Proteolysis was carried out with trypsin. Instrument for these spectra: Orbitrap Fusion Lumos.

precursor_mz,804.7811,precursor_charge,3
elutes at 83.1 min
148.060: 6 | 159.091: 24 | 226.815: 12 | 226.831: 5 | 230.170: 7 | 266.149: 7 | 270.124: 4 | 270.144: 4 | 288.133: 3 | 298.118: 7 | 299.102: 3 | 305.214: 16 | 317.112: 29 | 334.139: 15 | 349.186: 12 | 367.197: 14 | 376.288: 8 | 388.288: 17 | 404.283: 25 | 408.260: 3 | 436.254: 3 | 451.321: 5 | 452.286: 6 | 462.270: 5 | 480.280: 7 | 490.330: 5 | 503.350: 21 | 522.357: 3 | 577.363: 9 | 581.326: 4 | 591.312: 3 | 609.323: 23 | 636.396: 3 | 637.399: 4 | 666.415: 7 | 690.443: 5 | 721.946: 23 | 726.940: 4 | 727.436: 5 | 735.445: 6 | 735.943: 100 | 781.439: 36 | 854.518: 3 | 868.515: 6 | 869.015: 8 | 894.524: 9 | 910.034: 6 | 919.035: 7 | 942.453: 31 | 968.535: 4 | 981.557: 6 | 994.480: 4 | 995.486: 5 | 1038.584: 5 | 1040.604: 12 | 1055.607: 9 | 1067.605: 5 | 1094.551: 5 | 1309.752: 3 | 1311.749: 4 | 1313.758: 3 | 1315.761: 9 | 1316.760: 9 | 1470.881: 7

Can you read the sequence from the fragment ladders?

The precursor's neutral mass is 2411.321 Da, given m/z 804.7811 and charge 3+.

Beginning at water plus a proton (19.018), read the y ions from the C-terminus:
y1 148.060: +129.042 = E
y2 334.139: +186.079 = W
y 942.453: +608.314 = an unread stretch
Subtract the last y ion from the whole peptide (MH+): 1469.88 = an unread stretch

b ladder (N-terminus first), start = proton (1.007):
b1 404.283: +403.276 = V with the terminal +304.21
b2 503.350: +99.067 = V
b3 666.415: +163.065 = Y
b4 781.439: +115.024 = D
b5 894.524: +113.085 = L/I
b6 981.557: +87.033 = S
b7 1038.584: +57.027 = G
b8 1470.881: +432.297 = K(+304.21)

Partial sequence: (tmtpro)-VVYDLSGK(tmtpro){608.314}WE. Any L could be I.

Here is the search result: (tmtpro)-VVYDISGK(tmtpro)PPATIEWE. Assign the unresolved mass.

608.314 Da is PPATIE, whose residues add up to 608.317.
Whole peptide: calculated 2411.323 Da, measured 2411.321.

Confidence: 99%
Interpreted peaks:
148.060,y1
159.091,W immonium
266.149,PPA internal
270.144,PAT internal
305.214,intact tag
334.139,y2
367.197,PPAT internal
376.288,a1
404.283,b1
480.280,PPATI internal
490.330,GK(tmtpro) internal
503.350,b2
577.363,SGK(tmtpro) internal
609.323,PPATIE internal
666.415,b3
690.443,ISGK(tmtpro) internal
726.940,b8-H2O^2
727.436,b8-NH3^2
735.943,b8^2
781.439,b4
868.515,b11^2
869.015,b11^2 isotope
894.524,b5
910.034,b12-H2O^2
919.035,b12^2
942.453,y8
981.557,b6
1038.584,b7
1470.881,b8